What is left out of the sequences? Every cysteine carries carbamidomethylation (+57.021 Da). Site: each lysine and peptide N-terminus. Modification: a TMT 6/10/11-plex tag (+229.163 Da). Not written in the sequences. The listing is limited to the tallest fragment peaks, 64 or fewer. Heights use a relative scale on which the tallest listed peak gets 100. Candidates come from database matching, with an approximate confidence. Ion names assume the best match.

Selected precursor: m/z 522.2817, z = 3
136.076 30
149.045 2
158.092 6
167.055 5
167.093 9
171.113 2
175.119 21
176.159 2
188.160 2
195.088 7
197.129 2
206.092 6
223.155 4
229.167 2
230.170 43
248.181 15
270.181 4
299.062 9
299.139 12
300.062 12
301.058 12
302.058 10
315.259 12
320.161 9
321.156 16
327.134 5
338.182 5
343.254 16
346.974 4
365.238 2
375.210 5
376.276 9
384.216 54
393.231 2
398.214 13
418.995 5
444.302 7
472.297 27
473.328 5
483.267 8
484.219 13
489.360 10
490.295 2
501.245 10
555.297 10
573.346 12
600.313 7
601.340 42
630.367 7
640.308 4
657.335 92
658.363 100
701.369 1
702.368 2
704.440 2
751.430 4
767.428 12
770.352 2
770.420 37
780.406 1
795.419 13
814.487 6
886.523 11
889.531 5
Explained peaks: 175.12 y1 +R | 338.18 y2 +Y | 501.25 y3 +Y | 600.31 y4 +V | 657.34 y5 +G | 770.42 y6 +I | 343.25 b1 +I | 472.30 b2 +E | 601.34 b3 +E | 658.36 b4 +G | 795.42 b5 +H | 398.21 b5++ | 483.27 b7++ +IG | 158.09 y1-NH3 | 321.16 y2-NH3 | 484.22 y3-NH3 | 640.31 y5-NH3 | 315.26 a1 | 444.30 a2 | 573.35 a3 | 630.37 a4 | 767.43 a5 | 167.09 GH-CO internal | 171.11 IG internal | 195.09 GH internal | 270.18 IGV internal | 299.14 YY-CO internal | 320.16 GVY internal | 327.13 YY internal | 136.08 immonium Y | 230.17 intact tag
Interpretation: IEEGHIGVYYR (near certain, 99%)
Modifications: only the fixed ones
Elemental formula: C69[13C]4H110N17[15N]O20
Precursor error: -1.0 ppm
Intensity explained: 73%
Cleavages seen: 10 of 10
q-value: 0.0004
Protein's organism: Homo sapiens
Precursor neutral mass: 1563.823 Da
Order not fixed by the main ion series: none

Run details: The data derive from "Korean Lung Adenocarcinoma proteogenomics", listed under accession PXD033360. Species: Homo sapiens. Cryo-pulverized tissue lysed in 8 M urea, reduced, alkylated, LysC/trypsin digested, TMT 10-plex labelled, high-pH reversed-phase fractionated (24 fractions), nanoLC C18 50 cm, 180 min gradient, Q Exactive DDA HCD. Recorded for this sample: material: lung tissue; clinical group: never-smoker lung adenocarcinoma without EGFR or ALK alteration; extract: tryptic peptides, high-pH reversed-phase fraction, global proteome; fraction: 8. The peptides result from digestion with trypsin. Run on Q Exactive, fragmented with HCD.